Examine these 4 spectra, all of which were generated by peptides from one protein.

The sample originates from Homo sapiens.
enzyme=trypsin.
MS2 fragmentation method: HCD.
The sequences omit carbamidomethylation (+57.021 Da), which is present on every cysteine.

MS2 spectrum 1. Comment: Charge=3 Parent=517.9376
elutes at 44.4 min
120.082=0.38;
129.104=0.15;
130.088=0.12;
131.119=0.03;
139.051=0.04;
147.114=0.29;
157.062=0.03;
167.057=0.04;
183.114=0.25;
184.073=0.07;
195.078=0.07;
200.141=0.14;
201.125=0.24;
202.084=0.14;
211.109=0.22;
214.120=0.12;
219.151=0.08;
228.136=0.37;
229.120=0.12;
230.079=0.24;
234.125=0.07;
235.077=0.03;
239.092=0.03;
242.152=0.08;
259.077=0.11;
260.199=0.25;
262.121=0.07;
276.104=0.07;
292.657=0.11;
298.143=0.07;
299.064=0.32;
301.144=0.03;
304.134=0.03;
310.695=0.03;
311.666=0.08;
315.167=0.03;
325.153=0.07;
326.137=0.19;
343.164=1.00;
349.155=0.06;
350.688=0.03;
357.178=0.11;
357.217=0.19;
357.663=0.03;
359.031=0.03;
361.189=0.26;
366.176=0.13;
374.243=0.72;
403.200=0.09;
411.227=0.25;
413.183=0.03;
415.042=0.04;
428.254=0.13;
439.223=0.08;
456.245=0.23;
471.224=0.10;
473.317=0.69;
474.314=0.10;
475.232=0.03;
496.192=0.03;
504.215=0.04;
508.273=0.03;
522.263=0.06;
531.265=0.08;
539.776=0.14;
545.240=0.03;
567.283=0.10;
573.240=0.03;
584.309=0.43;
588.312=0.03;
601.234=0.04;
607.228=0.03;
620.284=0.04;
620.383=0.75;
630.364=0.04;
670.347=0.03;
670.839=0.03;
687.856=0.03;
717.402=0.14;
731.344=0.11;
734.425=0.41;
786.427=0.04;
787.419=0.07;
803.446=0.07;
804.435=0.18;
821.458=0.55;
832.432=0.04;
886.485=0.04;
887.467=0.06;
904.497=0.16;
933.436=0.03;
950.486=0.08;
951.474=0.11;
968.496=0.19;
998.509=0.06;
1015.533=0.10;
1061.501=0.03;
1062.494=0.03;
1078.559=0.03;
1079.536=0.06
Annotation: 147.114 is y1, 260.199 is y2, 374.243 is y3, 473.317 is y4, 620.383 is y5, 310.695 is y5++, 734.425 is y6, 821.458 is y7, 968.496 is y8, 228.136 is b2, 343.164 is b3, 456.245 is b4, 584.309 is b5, 731.344 is b6, 129.104 is y1-H2O, 130.088 is y1-NH3, 357.217 is y3-NH3, 717.402 is y6-NH3, 803.446 is y7-H2O, 804.435 is y7-NH3, 904.497 is y8-CH4SO, 950.486 is y8-H2O, 951.474 is y8-NH3, 1079.536 is y9-NH3, 539.776 is y9-H2O++, 211.109 is b2-NH3, 325.153 is b3-H2O, 326.137 is b3-NH3, 439.223 is b4-NH3, 567.283 is b5-NH3, 200.141 is a2, 315.167 is a3, 428.254 is a4, 184.073 is int. SN-H2O, 201.125 is int. DL-CO, 202.084 is int. SN, 214.120 is int. VN, 229.120 is int. DL, 230.079 is int. ND, 234.125 is int. NF-CO, 235.077 is int. M[Oxidation]S, 242.152 is int. LQ, 262.121 is int. NF, 276.104 is int. QM[Oxidation], 349.155 is int. SNF, 357.178 is int. DLQ, 361.189 is int. NFV, 471.224 is int. NDLQ, 475.232 is int. NFVN, 496.192 is int. M[Oxidation]SNF, 504.215 is int. DLQM[Oxidation], 120.082 is immonium F
Likeliest peptide: LNDLQM[Oxidation]SNFVNLK (near certain)

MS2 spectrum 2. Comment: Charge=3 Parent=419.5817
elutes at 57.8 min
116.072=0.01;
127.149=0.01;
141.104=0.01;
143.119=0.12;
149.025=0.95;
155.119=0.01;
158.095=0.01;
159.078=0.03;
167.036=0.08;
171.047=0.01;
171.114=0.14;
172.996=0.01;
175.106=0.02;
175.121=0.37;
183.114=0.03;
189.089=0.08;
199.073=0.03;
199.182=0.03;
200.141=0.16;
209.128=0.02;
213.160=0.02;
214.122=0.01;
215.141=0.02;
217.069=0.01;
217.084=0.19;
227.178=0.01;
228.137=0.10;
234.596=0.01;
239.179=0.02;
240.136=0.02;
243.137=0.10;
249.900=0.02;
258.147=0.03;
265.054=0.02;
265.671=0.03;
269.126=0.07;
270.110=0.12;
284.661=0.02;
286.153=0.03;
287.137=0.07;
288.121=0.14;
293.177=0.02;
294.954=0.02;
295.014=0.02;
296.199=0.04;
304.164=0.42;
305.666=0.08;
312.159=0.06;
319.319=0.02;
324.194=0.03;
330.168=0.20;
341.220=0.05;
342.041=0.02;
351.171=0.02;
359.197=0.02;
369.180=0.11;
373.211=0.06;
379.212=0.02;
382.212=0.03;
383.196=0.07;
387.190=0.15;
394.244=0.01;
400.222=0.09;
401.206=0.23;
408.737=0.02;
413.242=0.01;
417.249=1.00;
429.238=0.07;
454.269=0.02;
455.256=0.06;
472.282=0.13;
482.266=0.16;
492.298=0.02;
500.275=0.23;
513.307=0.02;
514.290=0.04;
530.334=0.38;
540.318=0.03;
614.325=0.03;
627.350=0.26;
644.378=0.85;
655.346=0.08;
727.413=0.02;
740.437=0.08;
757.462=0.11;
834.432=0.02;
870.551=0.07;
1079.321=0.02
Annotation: 175.121 is y1, 304.164 is y2, 417.249 is y3, 209.128 is y3++, 530.334 is y4, 265.671 is y4++, 644.378 is y5, 757.462 is y6, 870.551 is y7, 171.114 is b2, 258.147 is b3, 387.190 is b4, 500.275 is b5, 158.095 is y1-NH3, 286.153 is y2-H2O, 287.137 is y2-NH3, 400.222 is y3-NH3, 513.307 is y4-NH3, 627.350 is y5-NH3, 740.437 is y6-NH3, 240.136 is b3-H2O, 369.180 is b4-H2O, 482.266 is b5-H2O, 143.119 is a2, 359.197 is a4, 472.282 is a5, 159.078 is int. AS, 189.089 is int. SE-CO, 199.073 is int. SE-H2O, 199.182 is int. LI-CO, 200.141 is int. IN-CO, 215.141 is int. EL-CO, 217.084 is int. SE, 227.178 is int. LI, 228.137 is int. IN, 243.137 is int. EL, 270.110 is int. ASE-H2O, 288.121 is int. ASE, 312.159 is int. SEL-H2O, 330.168 is int. SEL, 341.220 is int. LIN, 401.206 is int. ASEL
Likeliest peptide: VASELINILER (near certain)

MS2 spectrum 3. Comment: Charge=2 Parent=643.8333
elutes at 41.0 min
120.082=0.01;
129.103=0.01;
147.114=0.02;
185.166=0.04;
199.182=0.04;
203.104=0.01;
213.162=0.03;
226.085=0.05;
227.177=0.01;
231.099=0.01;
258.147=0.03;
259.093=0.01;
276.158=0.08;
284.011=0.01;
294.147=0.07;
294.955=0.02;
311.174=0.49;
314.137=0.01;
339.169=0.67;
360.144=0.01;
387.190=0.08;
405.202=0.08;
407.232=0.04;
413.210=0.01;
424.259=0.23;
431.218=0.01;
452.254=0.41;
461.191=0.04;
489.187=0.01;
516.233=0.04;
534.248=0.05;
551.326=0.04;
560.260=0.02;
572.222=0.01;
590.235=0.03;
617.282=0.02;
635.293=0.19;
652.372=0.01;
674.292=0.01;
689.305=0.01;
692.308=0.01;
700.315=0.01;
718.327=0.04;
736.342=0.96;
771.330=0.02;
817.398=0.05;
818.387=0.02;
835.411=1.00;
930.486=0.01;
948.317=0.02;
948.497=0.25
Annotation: 147.114 is y1, 276.158 is y2, 405.202 is y3, 534.248 is y4, 635.293 is y5, 736.342 is y6, 835.411 is y7, 948.497 is y8, 226.085 is b2, 339.169 is b3, 452.254 is b4, 551.326 is b5, 652.372 is b6, 129.103 is y1-H2O, 258.147 is y2-H2O, 387.190 is y3-H2O, 516.233 is y4-H2O, 617.282 is y5-H2O, 718.327 is y6-H2O, 817.398 is y7-H2O, 818.387 is y7-NH3, 930.486 is y8-H2O, 311.174 is a3, 424.259 is a4, 185.166 is int. IV-CO, 199.182 is int. II-CO, 203.104 is int. TT, 213.162 is int. IV, 227.177 is int. II, 231.099 is int. TE, 259.093 is int. EE, 360.144 is int. TEE, 431.218 is int. VTTE, 461.191 is int. TTEE, 489.187 is int. TEEE
Likeliest peptide: [Gln->pyro-Glu]-QNIIVTTEEEK (near certain)

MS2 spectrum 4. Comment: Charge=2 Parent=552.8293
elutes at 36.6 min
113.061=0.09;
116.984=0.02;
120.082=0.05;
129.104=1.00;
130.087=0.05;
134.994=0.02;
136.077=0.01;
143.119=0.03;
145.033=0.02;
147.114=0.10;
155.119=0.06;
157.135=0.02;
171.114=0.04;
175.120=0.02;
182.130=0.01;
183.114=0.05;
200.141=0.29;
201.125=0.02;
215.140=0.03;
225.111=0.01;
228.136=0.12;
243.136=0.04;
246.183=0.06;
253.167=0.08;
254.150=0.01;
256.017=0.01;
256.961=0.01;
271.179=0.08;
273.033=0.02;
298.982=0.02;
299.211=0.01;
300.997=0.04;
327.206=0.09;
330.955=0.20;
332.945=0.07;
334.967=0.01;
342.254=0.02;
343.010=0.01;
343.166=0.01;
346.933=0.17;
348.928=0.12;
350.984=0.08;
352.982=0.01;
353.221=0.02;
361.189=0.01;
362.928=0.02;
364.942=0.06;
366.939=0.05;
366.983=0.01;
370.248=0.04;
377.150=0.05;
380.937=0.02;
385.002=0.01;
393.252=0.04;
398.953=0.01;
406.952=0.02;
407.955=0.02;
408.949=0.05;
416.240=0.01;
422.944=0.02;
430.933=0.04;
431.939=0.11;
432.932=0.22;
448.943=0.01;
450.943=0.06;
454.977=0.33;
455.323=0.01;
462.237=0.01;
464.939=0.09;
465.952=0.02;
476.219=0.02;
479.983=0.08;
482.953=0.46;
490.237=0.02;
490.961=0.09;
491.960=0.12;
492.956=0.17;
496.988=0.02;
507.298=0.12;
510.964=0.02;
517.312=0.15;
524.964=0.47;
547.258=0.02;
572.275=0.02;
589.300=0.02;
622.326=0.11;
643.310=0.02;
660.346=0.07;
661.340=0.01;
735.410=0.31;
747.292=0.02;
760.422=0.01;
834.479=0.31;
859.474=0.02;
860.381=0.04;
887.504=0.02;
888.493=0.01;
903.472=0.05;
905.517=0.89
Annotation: 147.114 is y1, 246.183 is y2, 393.252 is y3, 507.298 is y4, 622.326 is y5, 735.410 is y6, 834.479 is y7, 905.517 is y8, 517.312 is y9++, 200.141 is b2, 271.179 is b3, 370.248 is b4, 859.474 is b8, 129.104 is y1-H2O, 130.087 is y1-NH3, 887.504 is y8-H2O, 888.493 is y8-NH3, 182.130 is b2-H2O, 183.114 is b2-NH3, 253.167 is b3-H2O, 254.150 is b3-NH3, 353.221 is b4-NH3, 342.254 is a4, 299.211 is int. KAV, 343.166 is int. IDN, 361.189 is int. NFV, 377.150 is int. DNF, 476.219 is int. DNFV, 490.237 is int. IDNF, 120.082 is immonium F
Likeliest peptide: AKAVIDNFVK (near certain)

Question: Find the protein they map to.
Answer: Probable ATP-dependent RNA helicase DDX43 (DDX43, Q9NXZ2).

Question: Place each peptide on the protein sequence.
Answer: AKAVIDNFVK (124-133), LNDLQMSNFVNLK (376-388), QNIIVTTEEEK (463-473), VASELINILER (598-608).

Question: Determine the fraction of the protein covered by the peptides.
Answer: Covered: 45 of 648 residues = 7%.